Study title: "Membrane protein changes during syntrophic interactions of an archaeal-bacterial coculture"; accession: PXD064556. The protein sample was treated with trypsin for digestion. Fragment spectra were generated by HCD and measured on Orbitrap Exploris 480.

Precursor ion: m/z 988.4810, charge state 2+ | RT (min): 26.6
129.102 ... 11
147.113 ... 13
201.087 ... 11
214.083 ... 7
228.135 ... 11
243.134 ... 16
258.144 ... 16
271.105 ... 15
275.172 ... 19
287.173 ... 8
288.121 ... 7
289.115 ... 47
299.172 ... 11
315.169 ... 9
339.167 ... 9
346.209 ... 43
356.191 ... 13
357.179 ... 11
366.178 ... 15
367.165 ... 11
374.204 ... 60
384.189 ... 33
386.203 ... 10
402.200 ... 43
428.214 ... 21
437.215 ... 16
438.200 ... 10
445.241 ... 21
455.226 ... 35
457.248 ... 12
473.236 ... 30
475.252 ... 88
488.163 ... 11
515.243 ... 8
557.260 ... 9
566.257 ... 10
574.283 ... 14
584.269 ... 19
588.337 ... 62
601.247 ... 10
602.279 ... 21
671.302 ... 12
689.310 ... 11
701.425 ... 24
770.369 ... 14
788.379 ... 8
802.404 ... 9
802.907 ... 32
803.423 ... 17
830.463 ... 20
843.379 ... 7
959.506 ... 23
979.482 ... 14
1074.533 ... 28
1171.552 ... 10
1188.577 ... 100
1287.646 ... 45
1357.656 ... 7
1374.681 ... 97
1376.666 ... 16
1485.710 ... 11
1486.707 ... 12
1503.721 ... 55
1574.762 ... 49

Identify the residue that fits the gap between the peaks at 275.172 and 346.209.
Here the gap is 71.037, a match for alanine (A) with its residue mass of 71.037.

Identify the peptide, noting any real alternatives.
SSGGLAESVNDEEIIEAQK
ID confidence: 0.99
Alternatives: n/a

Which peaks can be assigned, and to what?
147.11 = y1; 275.17 = y2; 346.21 = y3; 475.25 = y4; 588.34 = y5; 701.43 = y6; 830.46 = y7; 959.51 = y8; 1074.53 = y9; 1188.58 = y10; 1287.65 = y11; 1374.68 = y12; 1503.72 = y13; 1574.76 = y14; 289.12 = b4; 402.20 = b5; 473.24 = b6; 602.28 = b7; 689.31 = b8; 788.38 = b9; 129.10 = y1-18; 258.14 = y2-17; 1171.55 = y10-17; 1357.66 = y12-17; 1485.71 = y13-18; 214.08 = b3-18; 271.11 = b4-18; 384.19 = b5-18; 455.23 = b6-18; 584.27 = b7-18; 671.30 = b8-18; 770.37 = b9-18; 374.20 = a5; 445.24 = a6; 574.28 = a7; 979.48 = p-18^2+; 201.09 = int(AE); 228.14 = int(GGL); 243.13 = int(EI); 288.12 = int(AES); 299.17 = int(GGLA); 315.17 = int(SGGL); 488.16 = int(NDEE); 1486.71 = y13-18 13C